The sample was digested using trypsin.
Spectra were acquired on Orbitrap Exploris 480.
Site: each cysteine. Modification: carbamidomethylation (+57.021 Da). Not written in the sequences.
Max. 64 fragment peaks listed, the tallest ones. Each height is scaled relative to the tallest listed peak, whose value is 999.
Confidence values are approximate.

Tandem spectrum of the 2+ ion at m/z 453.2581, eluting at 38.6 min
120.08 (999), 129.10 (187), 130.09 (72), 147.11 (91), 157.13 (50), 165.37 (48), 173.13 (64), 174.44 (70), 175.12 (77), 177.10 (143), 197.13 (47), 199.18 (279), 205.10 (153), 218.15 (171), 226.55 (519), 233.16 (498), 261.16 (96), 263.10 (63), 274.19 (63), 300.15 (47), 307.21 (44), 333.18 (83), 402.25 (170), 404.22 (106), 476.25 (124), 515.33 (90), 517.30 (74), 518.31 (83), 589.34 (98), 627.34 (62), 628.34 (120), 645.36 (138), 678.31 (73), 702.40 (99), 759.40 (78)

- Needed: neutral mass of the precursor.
  904.502 Da, found by subtracting 1.00728 from the m/z and multiplying the difference by 2.

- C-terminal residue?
  Lysine [K].

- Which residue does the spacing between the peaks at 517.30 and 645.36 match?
  The gap is 128.06, which matches glutamine (Q), residue mass 128.06.

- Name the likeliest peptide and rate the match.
  FIQLADAK (0.99)

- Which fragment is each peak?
    120.08 imm. F
  129.10 y1-H2O
  130.09 y1-NH3
  147.11 y1
  218.15 y2
  233.16 a2
  261.16 b2
  300.15 internal LAD
  333.18 y3
  404.22 y4
  517.30 y5
  627.34 y6-H2O
  628.34 y6-NH3
  645.36 y6
  759.40 b7

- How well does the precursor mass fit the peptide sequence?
  Calculation gives m/z 453.2582, hence an error of -0.2 ppm.

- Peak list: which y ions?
  y1, y2, y3, y4, y5 and y6.

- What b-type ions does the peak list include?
  b2 and b7.

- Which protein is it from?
  Eukaryotic translation initiation factor 3 subunit A (TIF32, S8FHL2, Fomitopsis schrenkii), residues 93 to 100.